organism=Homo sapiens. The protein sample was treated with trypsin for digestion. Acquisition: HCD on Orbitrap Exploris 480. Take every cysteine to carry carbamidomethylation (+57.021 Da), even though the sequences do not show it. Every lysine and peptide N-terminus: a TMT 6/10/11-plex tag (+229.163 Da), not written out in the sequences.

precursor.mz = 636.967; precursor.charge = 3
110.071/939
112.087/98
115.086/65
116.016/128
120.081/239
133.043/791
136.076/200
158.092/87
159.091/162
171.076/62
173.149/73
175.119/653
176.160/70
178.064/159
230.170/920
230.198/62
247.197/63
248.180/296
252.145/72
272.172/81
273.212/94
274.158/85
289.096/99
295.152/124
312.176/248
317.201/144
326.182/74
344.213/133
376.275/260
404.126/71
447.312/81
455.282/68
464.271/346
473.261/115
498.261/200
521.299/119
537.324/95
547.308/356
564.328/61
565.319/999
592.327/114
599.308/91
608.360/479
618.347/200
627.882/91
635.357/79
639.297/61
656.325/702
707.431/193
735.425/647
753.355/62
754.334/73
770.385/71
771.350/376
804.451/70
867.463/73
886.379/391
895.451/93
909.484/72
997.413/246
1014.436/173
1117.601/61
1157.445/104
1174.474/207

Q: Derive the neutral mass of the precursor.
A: A neutral mass of 1907.879 Da follows from (m/z − 1.00728) × 3.

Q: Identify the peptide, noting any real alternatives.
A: SFTAVCQDDGTWHR
Estimated confidence: 99%

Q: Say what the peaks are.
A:
110.071	immonium H
112.087	immonium R-NH3
120.081	immonium F
133.043	immonium C(cam)
158.092	y1-NH3
159.091	immonium W
175.119	y1
230.170	tag ion
289.096	int CQ
295.152	y2-NH3
312.176	y2
317.201	b1
404.126	int CQD
464.271	b2
498.261	y3
537.324	a3
547.308	b3-H2O
565.319	b3
599.308	y4
618.347	b4-H2O
639.297	y5-NH3
656.325	y5
707.431	a5
735.425	b5
753.355	y6-H2O
754.334	y6-NH3
771.350	y6
867.463	a6
886.379	y7
895.451	b6
997.413	y8-NH3
1014.436	y8
1157.445	y9-NH3
1174.474	y9

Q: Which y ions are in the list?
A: y1, y2, y3, y4, y5, y6, y7, y8 and y9.